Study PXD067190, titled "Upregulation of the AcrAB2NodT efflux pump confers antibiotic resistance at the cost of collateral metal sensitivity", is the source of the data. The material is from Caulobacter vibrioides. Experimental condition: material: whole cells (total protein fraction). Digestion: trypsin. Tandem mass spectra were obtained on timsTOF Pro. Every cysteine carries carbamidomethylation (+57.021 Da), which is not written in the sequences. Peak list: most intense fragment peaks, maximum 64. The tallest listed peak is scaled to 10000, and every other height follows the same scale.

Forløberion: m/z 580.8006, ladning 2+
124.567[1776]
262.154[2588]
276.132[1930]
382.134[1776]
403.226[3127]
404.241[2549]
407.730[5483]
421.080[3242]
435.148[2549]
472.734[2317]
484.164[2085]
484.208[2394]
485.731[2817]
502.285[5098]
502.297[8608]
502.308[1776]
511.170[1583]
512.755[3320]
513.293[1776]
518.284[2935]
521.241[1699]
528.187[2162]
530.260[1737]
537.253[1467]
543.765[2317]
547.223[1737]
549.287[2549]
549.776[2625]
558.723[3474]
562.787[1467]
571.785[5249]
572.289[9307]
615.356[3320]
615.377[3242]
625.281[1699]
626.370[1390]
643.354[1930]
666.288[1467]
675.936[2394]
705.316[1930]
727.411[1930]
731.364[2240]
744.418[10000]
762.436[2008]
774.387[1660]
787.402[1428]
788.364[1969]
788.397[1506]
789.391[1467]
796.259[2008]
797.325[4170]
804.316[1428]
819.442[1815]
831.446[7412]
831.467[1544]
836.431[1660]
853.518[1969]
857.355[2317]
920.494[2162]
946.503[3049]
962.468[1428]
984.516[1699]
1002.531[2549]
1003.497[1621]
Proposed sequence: GTGNSEIVLDR
How sure: 99%
Mods: none
Monoisotopic mass: 1159.5833 Da
Bond coverage: 6 of 10
Protein: Transcription termination factor Rho (rho, A0A258D2K0)
Residues: 396-406
Observed mass: 1159.587 Da
Annotated peaks: 403.226 y3, 502.297 y4, 543.765 y10-NH3(2+), 571.785 prec-H2O(2+), 572.289 prec-NH3(2+), 615.377 y5, 727.411 y6-NH3, 744.418 y6, 831.467 y7, 984.516 y9-H2O, 1002.531 y9